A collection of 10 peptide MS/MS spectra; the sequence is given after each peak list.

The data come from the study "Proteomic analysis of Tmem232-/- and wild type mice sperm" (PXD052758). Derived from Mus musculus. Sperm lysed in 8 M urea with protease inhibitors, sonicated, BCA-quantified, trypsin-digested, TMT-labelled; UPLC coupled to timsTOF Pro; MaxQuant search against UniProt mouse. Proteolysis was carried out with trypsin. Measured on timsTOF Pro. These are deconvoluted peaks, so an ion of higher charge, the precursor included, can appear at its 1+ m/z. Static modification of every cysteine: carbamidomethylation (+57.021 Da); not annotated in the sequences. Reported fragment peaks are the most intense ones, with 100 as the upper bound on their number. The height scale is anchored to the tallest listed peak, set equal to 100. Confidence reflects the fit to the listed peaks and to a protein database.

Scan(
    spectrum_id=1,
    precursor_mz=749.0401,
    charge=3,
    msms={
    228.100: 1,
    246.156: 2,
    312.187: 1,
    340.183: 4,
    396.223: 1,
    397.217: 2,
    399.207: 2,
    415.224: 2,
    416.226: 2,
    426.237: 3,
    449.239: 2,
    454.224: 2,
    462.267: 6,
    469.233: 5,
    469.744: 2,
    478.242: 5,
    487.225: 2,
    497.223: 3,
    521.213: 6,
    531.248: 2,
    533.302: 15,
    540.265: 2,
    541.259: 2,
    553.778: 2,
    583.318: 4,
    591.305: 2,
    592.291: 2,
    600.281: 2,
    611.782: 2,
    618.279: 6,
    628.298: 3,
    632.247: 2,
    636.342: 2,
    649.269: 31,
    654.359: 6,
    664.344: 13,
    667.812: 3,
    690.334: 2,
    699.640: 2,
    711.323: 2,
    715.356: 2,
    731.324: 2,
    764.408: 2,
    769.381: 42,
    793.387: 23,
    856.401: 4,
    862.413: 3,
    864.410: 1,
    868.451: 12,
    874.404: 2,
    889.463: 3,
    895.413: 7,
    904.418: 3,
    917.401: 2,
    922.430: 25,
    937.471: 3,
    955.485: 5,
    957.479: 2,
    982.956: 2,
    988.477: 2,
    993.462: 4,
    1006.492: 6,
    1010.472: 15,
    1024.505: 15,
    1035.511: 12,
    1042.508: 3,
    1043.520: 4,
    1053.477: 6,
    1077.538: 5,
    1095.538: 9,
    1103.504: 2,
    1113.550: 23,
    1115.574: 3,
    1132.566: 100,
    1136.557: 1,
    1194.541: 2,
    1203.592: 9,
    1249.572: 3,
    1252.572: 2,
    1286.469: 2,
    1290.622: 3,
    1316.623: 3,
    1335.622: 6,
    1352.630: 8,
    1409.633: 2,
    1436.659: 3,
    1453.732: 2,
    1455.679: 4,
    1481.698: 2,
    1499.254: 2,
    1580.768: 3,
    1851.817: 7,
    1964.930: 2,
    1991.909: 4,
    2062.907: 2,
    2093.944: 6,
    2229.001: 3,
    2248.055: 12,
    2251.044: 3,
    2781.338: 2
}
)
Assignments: 462.27 y4, 533.30 y5, 664.34 y6, 793.39 y7, 922.43 y8, 1035.51 y9, 1132.57 y10, 1203.59 y11, 1290.62 y12, 415.22 b4, 583.32 b6, 654.36 b7, 769.38 b8, 868.45 b9, 955.49 b10, 478.24 b10++, 1042.51 b11, 1113.55 b12, 904.42 y8-H2O, 957.48 y19-H2O++, 397.22 b4-H2O, 636.34 b7-H2O, 937.47 b10-H2O, 469.23 b10-H2O++, 1024.51 b11-H2O, 1095.54 b12-H2O, 541.26 internal-PAADVS
Candidate peptides:
1. KANTPAADVSSAPLEEMASSLR | firm, 99%

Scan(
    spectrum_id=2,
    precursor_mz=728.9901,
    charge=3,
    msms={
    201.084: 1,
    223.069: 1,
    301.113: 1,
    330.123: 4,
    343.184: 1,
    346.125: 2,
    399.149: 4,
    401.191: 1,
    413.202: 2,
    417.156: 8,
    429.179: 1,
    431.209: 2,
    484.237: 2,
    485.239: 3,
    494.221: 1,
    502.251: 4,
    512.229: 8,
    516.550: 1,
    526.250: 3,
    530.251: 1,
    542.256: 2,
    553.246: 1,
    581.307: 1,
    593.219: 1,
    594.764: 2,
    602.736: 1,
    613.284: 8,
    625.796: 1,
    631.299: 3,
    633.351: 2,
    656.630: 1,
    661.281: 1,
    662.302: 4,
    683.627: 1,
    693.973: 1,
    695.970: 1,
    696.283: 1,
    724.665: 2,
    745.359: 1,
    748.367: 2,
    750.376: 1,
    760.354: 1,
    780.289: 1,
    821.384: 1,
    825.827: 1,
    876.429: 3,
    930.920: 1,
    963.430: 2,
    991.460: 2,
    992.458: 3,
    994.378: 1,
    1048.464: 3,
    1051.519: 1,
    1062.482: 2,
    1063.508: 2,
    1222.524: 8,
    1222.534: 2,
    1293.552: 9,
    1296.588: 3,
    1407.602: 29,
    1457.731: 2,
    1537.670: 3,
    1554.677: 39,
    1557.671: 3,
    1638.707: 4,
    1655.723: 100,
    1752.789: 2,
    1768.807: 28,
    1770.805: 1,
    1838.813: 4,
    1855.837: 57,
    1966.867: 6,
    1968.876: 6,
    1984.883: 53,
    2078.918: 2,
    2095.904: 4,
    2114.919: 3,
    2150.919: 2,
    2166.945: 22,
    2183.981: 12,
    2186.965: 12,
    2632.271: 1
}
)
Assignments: 633.35 y5, 748.37 y6, 876.43 y7, 991.46 y8, 1062.48 y9, 1222.53 y10, 1293.55 y11, 1407.60 y12, 1554.68 y13, 1655.72 y14, 1768.81 y15, 1855.84 y16, 1984.88 y17, 662.30 y17+++, 201.08 b2, 330.12 b3, 417.16 b4, 530.25 b5, 631.30 b6, 963.43 b9, 1537.67 y13-NH3, 1638.71 y14-NH3, 1838.81 y16-NH3, 1966.87 y17-H2O, 2095.90 y18-H2O, 1048.46 y18-H2O++, 399.15 b4-H2O, 512.23 b5-H2O, 613.28 b6-H2O, 760.35 b7-H2O, 502.25 a5, 346.13 internal-EES, 431.21 internal-ESLT
Candidate peptides:
1. AEESLTFNACADQDKLCGR | firm, 99%

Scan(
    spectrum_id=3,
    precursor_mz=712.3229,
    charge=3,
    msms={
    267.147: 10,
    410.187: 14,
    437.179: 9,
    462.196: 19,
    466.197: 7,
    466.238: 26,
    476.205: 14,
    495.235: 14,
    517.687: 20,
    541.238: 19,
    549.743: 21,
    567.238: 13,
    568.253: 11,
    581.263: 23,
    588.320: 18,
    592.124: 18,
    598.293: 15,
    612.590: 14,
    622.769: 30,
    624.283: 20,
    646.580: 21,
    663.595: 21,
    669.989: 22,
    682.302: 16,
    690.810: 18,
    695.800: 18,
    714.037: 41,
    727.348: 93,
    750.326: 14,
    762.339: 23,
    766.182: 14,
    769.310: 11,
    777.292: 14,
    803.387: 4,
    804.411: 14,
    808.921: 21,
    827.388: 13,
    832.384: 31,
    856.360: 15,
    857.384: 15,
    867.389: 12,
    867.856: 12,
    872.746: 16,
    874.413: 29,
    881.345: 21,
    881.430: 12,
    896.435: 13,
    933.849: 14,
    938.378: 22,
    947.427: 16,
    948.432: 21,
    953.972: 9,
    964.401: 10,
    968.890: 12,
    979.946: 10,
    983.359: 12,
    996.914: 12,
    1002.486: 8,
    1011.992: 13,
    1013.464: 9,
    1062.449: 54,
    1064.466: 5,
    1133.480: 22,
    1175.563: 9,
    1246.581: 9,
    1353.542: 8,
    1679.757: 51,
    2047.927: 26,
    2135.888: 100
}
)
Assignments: 466.24 y3, 727.35 y5, 874.41 y6, 1002.49 y7, 947.43 b7, 1062.45 b8, 1133.48 b9, 567.24 b9++, 857.38 y6-NH3, 856.36 y13-NH3++, 622.77 b10-NH3++, 695.80 b11-H2O++, 462.20 internal-DAQF, 541.24 internal-PQEW
Candidate peptides:
1. YDKPQEWDAQFFNYQR | good, 90%

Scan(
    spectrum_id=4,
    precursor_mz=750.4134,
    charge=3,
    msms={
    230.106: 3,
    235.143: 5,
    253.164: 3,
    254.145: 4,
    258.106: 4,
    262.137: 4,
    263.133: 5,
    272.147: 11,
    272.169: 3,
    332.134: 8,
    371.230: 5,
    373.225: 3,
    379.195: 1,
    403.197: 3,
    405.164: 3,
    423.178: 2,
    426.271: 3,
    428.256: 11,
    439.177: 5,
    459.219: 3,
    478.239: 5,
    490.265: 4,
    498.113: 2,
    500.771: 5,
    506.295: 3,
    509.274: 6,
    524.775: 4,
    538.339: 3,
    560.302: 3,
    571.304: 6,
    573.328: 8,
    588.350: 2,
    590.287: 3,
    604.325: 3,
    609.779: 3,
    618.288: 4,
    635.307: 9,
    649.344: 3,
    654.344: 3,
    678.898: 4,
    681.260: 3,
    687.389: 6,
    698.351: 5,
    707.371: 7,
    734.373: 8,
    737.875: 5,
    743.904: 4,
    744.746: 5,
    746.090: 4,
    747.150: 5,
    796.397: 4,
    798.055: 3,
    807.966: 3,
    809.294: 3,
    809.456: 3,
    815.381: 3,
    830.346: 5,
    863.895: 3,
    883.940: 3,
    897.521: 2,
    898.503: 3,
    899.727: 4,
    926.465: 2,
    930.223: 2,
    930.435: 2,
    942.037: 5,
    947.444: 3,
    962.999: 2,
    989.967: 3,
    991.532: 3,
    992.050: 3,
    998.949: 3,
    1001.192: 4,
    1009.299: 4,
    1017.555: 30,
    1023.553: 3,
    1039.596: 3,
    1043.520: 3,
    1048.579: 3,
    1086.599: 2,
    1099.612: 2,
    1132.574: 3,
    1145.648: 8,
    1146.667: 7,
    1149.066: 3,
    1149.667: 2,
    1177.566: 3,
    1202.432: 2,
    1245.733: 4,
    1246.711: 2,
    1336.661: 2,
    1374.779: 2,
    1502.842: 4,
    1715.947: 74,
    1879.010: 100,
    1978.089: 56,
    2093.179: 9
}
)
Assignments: 272.17 y2, 428.26 y4, 1017.56 y9, 509.27 y9++, 1145.65 y10, 573.33 y10++, 687.39 y12++, 807.97 y14++, 1715.95 y15, 371.23 b4, 1879.01 b17, 1978.09 b18, 500.77 y9-NH3++, 254.15 b3-H2O, 1086.60 b10-H2O, 707.37 b13-NH3++, 744.75 p-NH3+++, 426.27 internal-VKPT
Candidate peptides:
1. GTLVYTLQEVKPTLFMGVPR | good, 90%

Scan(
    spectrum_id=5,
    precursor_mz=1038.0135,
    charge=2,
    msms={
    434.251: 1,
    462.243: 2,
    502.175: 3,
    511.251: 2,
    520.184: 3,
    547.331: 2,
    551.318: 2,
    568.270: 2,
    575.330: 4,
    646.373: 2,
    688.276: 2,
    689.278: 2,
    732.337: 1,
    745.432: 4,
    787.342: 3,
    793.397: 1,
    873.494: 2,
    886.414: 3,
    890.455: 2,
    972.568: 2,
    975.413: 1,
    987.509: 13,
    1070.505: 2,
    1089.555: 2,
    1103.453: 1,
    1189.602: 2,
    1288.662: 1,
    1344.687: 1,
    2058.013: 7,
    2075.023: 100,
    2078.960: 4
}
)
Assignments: 511.25 y4, 568.27 y5, 1103.45 y9, 462.24 b5, 575.33 b6, 646.37 b7, 745.43 b8, 873.49 b9, 972.57 b10, 1344.69 b13, 434.25 a5, 547.33 a6, 2075.02 p
Candidate peptides:
1. HGGPIIAVQVENEYGSYNK | good, 90%

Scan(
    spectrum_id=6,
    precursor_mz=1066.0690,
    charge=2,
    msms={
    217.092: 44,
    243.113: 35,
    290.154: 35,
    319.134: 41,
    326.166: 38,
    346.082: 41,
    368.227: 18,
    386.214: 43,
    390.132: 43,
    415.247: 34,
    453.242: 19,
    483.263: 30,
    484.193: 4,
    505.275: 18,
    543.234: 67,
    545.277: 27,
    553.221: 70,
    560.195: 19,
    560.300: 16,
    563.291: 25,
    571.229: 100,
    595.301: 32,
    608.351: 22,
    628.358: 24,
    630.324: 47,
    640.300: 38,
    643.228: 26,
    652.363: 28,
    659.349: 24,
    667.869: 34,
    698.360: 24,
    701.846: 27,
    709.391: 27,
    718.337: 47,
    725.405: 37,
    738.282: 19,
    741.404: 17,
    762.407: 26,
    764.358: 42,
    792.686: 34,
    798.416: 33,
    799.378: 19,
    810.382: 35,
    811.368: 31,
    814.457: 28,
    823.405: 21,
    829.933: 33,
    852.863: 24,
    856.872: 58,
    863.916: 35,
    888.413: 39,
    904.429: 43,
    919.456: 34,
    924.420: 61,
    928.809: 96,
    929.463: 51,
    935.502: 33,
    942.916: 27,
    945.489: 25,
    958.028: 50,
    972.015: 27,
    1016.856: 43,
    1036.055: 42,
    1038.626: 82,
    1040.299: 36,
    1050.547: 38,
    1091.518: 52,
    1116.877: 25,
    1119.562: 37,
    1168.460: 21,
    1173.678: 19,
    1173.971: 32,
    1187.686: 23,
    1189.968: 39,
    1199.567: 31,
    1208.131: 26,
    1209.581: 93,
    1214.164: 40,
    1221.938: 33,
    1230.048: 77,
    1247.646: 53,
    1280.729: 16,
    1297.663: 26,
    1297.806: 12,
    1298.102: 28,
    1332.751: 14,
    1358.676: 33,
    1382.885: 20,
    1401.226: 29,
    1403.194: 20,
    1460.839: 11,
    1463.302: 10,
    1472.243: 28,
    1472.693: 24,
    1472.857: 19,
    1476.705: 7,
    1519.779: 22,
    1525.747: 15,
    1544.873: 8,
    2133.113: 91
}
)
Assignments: 628.36 y6, 725.41 y7, 1038.63 y10, 1332.75 y12, 958.03 y18++, 799.38 b8, 571.23 b6-H2O
Candidate peptides:
1. ESSPSTPIFFILSPGVDPLK | good, 90%

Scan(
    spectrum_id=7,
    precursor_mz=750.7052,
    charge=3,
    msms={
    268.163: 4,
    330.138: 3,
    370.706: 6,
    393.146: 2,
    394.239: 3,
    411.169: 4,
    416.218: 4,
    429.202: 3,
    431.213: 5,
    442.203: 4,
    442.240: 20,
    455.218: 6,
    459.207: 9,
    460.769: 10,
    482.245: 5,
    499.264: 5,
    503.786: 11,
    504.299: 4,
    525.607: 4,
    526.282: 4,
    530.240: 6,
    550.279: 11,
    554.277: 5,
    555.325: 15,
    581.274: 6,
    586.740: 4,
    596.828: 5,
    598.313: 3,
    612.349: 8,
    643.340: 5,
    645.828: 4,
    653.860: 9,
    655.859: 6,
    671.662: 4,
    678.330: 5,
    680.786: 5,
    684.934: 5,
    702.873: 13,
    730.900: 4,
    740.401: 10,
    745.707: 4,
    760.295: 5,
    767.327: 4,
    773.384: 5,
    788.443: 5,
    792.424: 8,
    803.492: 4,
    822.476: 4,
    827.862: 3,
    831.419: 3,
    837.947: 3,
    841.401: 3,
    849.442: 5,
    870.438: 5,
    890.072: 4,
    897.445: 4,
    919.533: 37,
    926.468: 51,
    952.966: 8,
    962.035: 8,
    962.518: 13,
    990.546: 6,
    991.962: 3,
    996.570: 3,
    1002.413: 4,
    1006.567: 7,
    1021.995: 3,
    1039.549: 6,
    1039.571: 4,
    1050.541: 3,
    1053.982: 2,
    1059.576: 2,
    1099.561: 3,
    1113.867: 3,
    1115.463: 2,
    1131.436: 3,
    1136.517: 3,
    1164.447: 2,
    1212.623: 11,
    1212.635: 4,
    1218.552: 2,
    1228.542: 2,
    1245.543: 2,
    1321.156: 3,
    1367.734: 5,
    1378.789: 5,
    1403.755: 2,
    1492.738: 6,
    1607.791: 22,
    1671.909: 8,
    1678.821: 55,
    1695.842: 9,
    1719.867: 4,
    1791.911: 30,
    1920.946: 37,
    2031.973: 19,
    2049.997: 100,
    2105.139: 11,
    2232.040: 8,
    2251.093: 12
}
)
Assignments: 499.26 y4, 612.35 y5, 822.48 y7, 919.53 y8, 1006.57 y9, 503.79 y9++, 1492.74 y13, 1607.79 y14, 1678.82 y15, 1791.91 y16, 1920.95 y17, 2050.00 y18, 459.21 b4, 643.34 b6, 482.25 y4-NH3, 2031.97 y18-H2O, 554.28 b5-H2O, 431.21 a4
Candidate peptides:
1. SIEELADWDGQSPPIISHQK | firm, 99%

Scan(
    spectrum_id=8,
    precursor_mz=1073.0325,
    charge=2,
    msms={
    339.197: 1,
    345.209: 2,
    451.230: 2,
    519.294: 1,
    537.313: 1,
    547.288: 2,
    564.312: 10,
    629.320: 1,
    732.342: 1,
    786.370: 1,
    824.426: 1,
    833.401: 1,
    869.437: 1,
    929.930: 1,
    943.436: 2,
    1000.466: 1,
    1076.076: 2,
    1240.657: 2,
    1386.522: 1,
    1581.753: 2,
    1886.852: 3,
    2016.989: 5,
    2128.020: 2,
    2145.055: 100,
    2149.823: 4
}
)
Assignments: 824.43 y7, 1581.75 y13, 2016.99 y17, 451.23 b5, 564.31 b6, 833.40 b15++, 943.44 b17++, 547.29 b6-NH3, 2145.06 p
Candidate peptides:
1. AGPPQIPHTCYVTGWGYIK | good, 90%

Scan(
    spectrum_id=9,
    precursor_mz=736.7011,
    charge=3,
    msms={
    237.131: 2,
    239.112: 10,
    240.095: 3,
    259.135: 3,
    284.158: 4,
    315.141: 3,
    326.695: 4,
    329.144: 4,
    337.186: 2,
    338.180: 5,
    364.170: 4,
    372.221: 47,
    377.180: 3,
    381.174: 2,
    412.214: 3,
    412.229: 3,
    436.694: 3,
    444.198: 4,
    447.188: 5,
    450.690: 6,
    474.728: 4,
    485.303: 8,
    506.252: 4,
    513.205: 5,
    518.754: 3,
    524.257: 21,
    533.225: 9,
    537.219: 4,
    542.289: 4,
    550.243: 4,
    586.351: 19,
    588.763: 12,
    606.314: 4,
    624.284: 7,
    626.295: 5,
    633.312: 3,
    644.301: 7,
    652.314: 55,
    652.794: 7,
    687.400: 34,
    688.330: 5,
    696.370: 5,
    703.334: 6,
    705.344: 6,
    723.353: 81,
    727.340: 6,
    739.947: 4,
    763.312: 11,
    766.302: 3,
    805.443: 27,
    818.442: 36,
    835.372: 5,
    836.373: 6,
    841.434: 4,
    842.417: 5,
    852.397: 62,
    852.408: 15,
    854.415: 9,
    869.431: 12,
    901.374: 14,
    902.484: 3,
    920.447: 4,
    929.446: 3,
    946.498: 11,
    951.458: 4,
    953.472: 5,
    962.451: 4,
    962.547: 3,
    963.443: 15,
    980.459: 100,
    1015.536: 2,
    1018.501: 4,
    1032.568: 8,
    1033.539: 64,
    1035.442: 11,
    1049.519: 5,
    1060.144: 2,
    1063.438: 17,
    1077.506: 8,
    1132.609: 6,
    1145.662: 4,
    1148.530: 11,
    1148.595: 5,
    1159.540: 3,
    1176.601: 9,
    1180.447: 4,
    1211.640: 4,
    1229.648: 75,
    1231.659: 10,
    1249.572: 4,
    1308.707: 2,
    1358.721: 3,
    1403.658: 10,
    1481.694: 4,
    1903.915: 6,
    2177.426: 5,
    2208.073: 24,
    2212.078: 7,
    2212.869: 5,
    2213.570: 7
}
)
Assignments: 805.44 y7, 1032.57 y10, 1145.66 y11, 1308.71 y12, 537.22 b4, 763.31 b6, 450.69 b7++, 1063.44 b8, 588.76 b9++, 624.28 b10++, 652.79 b11++, 1403.66 b12, 1015.54 y10-NH3, 1035.44 a8, 2208.07 p
Candidate peptides:
1. GRCYPEHYIAGVPYGELVK | good, 90%

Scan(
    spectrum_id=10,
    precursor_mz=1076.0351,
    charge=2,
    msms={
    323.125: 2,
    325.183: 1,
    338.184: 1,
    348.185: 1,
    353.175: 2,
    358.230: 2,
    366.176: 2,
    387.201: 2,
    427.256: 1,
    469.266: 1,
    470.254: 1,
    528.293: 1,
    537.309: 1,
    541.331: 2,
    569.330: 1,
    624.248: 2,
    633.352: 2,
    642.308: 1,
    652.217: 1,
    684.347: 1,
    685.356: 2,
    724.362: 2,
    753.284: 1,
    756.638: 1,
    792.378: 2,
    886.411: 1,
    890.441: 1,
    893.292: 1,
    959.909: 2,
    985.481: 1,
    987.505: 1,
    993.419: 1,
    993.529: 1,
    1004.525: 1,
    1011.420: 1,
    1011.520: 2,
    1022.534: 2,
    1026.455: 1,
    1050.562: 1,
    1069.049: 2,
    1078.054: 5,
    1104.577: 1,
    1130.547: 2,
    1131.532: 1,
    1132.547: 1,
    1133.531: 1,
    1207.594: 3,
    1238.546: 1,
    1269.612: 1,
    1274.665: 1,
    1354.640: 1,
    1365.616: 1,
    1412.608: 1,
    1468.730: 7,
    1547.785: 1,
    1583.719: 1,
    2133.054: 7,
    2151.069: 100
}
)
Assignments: 1130.55 y11, 1354.64 y13, 1011.52 y19++, 470.25 b4, 569.33 b5, 684.35 b6, 1274.67 b12, 1547.79 b15, 2151.07 p
Candidate peptides:
1. EQIVVDLSHPGVSADDQVSR | good, 90%